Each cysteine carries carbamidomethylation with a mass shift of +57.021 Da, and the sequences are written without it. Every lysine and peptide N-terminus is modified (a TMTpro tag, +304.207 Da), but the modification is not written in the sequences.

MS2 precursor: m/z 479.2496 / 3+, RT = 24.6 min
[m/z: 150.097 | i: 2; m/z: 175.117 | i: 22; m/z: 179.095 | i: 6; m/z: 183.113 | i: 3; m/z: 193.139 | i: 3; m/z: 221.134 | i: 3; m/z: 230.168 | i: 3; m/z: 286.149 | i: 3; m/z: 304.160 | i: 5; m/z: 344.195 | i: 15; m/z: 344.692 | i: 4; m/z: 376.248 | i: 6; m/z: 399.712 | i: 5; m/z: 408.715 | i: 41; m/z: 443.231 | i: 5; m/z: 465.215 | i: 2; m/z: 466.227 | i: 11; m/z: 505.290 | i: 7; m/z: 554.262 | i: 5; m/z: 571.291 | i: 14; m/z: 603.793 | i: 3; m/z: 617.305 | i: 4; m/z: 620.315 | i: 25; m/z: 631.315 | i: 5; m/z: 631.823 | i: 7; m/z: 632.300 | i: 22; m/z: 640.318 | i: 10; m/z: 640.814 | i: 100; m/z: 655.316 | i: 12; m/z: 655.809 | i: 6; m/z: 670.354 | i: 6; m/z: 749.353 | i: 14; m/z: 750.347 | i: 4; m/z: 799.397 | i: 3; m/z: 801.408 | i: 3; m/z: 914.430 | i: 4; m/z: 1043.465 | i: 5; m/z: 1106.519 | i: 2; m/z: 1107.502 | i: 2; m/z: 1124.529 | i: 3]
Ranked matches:
- AEDEVQRER | confident
Modified residues: only the fixed ones
Chemical formula: C52[13C]7H99N17[15N]2O22
Mass error: -8.2 ppm
Intensity explained: 48%
Cleavages seen: 6 of 8
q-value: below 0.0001
Residues the ladder does not order: V5-R7
Peak labels:
175.117: y1
304.160: y2
344.195: y5 2+
408.715: y6 2+
466.227: y7 2+
376.248: b1
505.290: b2
620.315: b3
749.353: b4
631.315: b8 2+
286.149: y2-H2O
443.231: y3-NH3
571.291: y4-NH3
670.354: y5-NH3
799.397: y6-NH3
399.712: y6-H2O 2+
914.430: y7-NH3
1043.465: y8-NH3

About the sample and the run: Organisms in this study: Homo sapiens and Bos taurus. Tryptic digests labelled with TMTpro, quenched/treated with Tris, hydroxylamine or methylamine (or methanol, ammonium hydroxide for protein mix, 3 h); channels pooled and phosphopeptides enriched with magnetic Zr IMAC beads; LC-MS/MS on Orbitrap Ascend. Digestion was done with trypsin. Peptides were fragmented with HCD and the spectra were recorded on Orbitrap Ascend.